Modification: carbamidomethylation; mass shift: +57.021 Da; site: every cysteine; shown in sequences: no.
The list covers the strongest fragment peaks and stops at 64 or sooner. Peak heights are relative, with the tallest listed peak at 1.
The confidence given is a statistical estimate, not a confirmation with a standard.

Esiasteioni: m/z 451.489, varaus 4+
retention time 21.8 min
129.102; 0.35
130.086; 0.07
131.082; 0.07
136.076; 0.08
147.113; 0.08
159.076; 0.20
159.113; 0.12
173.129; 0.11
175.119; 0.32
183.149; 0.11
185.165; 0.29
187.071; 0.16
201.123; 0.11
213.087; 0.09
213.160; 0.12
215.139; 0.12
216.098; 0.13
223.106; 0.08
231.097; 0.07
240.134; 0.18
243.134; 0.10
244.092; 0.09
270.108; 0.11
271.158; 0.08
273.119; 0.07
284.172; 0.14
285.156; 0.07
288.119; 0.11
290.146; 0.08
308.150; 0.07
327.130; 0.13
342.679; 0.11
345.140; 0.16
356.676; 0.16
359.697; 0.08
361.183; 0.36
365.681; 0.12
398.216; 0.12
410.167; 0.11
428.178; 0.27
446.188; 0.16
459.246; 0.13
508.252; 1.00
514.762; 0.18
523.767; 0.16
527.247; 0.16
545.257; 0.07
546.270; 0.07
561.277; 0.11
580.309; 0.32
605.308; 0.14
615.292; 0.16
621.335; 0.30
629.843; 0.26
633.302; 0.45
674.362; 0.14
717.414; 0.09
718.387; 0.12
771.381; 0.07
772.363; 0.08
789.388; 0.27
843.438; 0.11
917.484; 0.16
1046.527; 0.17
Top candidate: TGGETVVIEKDLYNHK
Chance of being right: 99%
Elemental formula: C79H127N21O27 | Intensity explained: 59% | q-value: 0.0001 | From protein: Acetate kinase (ackA, O52594) | Taxon: Acetivibrio thermocellus | Precursor neutral mass: 1801.927 Da
Interpreted peaks: y1 147.113; y2 284.172; y3 398.216; y4 561.277; y5 674.362; y6 789.388; y7 917.484; y7++ 459.246; y8 1046.527; y8++ 523.767; y9++ 580.309; y10++ 629.843; b2 159.076; b3 216.098; b4 345.140; b5 446.188; b6 545.257; y1-H2O 129.102; y1-NH3 130.086; y6-H2O 771.381; y6-NH3 772.363; y8-H2O++ 514.762; y10-NH3++ 621.335; b4-H2O 327.130; b5-H2O 428.178; b6-H2O 527.247; a2 131.082; internal-TV-CO 173.129; internal-VI-CO 185.165; internal-GE 187.071; internal-TV 201.123; internal-ET-H2O 213.087; internal-VI 213.160; internal-IE-CO 215.139; internal-ET 231.097; internal-IE 243.134; internal-GGE 244.092; internal-GET-H2O 270.108; internal-GET 288.119; Imm-Y 136.076

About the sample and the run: Recorded for this sample: organism: SEM1b microbial consortium (Ruminiclostridium thermocellum, Coprothermobacter proteolyticus, Methanothermobacter thermautotrophicus and others); material: cells from culture; medium: spruce cellulose medium; time: 23 h. The digest was prepared with trypsin. Spectra were recorded on Q Exactive using HCD fragmentation.